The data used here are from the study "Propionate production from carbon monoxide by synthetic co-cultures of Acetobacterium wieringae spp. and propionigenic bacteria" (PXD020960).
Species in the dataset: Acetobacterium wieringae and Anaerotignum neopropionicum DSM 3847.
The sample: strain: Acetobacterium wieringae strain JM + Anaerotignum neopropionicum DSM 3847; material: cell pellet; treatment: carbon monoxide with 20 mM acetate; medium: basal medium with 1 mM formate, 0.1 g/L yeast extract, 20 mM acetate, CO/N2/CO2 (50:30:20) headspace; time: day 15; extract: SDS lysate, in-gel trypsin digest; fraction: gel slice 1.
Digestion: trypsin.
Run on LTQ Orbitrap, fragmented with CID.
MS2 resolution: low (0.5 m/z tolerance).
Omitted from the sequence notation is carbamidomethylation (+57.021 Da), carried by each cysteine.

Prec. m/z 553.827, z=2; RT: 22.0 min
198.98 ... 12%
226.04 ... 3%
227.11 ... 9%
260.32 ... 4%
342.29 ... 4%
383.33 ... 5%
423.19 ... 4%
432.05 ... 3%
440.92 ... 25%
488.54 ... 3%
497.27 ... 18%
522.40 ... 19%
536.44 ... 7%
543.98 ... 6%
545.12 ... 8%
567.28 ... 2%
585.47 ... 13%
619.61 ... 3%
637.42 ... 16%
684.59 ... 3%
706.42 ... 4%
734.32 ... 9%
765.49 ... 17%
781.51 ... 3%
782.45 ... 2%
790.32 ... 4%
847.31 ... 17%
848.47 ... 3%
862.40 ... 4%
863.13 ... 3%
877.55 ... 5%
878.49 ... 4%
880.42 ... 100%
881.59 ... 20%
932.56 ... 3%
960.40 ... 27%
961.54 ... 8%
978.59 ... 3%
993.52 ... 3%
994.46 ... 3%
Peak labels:
260.32: y(2)
423.19: y(3)
522.40: y(4)
637.42: y(5)
765.49: y(6)
383.33: y(6)++
880.42: y(7)
440.92: y(7)++
993.52: y(8)
497.27: y(8)++
227.11: b(2)
342.29: b(3)
585.47: b(5)
684.59: b(6)
847.31: b(7)
960.40: b(8)
862.40: y(7)-H2O
567.28: b(5)-H2O
198.98: a(2)
932.56: a(8)
848.47: b(7) M+1
881.59: y(7) M+1
961.54: b(8) M+1
Call: LIDKDVYLK (confidence 0.99)
Mods: none; Elemental formula: C52H87N11O15; Calculated monoisotopic mass: 1105.6383 Da; Matched intensity: 83%; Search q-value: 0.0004